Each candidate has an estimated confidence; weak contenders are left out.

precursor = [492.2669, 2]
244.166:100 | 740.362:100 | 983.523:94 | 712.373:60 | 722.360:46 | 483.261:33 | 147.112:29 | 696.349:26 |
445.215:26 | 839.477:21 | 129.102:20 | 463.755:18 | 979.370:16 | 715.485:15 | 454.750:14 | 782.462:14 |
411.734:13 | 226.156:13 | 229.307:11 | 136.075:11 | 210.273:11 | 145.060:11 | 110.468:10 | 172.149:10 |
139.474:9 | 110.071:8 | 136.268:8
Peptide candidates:
1. GSGSRPPTPK (0.99)
PTMs: none | Formula: C41H70N14O14 | Calculated mass: 982.5196 Da | Precursor error: -0.4 ppm | Share of listed intensity explained: 82% | Precursor neutral mass: 982.519 Da
Assigned peaks: {"244.166": "y2", "740.362": "b8", "983.523": "precursor", "712.373": "a8", "722.360": "b8-H2O", "483.261": "precursor-H2O++", "147.112": "y1", "445.215": "b5", "839.477": "y8", "129.102": "y1-H2O", "463.755": "y9++", "454.750": "y9-H2O++", "782.462": "y7", "411.734": "y8-NH3++", "226.156": "y2-H2O", "145.060": "b2"}

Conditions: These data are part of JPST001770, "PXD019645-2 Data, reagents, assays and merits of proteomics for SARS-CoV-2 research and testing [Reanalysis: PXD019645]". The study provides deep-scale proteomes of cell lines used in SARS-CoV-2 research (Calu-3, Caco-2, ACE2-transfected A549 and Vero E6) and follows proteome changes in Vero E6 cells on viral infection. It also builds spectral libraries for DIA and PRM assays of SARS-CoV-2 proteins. Proteolysis: trypsin. Recorded on Orbitrap Fusion Lumos.